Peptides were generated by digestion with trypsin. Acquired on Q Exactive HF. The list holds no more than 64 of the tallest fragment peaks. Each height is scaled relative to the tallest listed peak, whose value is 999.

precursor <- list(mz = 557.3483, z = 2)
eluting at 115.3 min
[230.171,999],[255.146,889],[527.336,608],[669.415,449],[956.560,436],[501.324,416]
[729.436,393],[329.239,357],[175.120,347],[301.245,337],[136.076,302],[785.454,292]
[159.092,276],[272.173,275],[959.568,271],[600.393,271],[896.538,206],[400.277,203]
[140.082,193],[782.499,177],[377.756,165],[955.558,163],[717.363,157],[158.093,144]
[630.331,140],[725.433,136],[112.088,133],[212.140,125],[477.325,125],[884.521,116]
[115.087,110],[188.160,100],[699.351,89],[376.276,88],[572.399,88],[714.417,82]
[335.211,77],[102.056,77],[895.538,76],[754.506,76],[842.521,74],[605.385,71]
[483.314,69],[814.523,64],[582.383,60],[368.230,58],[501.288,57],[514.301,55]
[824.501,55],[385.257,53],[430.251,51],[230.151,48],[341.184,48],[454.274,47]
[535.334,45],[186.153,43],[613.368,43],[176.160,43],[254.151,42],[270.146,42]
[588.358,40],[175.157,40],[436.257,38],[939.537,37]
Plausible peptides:
- [+229.1629]-ATVVEIPR [moderate]
- [+229.1629]-AVTVEIPR [very weak]
The peaks leave doubt about the order of one residue pair.
Neutral mass: 1112.682 Da
Matched peaks under the best match:
175.120,y(1)
272.173,y(2)
385.257,y(3)
514.301,y(4)
613.368,y(5)
501.324,b(3)
600.393,b(4)
729.436,b(5)
842.521,b(6)
158.093,y(1)-NH3
255.146,y(2)-NH3
368.230,y(3)-NH3
483.314,b(3)-H2O
582.383,b(4)-H2O
572.399,a(4)
814.523,a(6)
102.056,Imm-E
112.088,Imm-R-NH3
230.171,tag ion